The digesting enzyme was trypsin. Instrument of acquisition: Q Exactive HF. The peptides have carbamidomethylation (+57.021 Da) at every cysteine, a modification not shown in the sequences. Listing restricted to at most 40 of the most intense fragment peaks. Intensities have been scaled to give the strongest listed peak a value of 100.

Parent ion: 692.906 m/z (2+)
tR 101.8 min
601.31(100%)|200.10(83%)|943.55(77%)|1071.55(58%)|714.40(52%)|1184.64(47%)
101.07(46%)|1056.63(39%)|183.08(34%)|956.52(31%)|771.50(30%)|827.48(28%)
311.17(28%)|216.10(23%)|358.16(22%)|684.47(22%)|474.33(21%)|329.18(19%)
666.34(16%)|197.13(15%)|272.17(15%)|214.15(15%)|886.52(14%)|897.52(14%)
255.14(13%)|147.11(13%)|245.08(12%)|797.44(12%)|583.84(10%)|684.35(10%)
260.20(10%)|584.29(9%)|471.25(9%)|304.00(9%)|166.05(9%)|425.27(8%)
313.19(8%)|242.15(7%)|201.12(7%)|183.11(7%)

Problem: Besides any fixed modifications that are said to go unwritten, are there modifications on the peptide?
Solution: None.

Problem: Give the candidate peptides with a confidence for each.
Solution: LSQLGDSPITLIK (prob. 99%)

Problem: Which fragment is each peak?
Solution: Q immonium 101.07, y1 147.11, b2-H2O 183.11, b2 201.12, y2 260.20, b3-H2O 311.17, b3 329.18, internal-PITL 425.27, y4 474.33, y11-H2O^2 583.84, y6 684.47, y7 771.50, y8 886.52, y9 943.55, y10 1056.63
Probably co-isolated: AQIDEILPTMPR/2 at m/z 692.37, with b2 200.10, y2 272.17, b3 313.19, y5 601.31, y6 714.40, y7 827.48, y8 956.52, y9 1071.55, y10 1184.64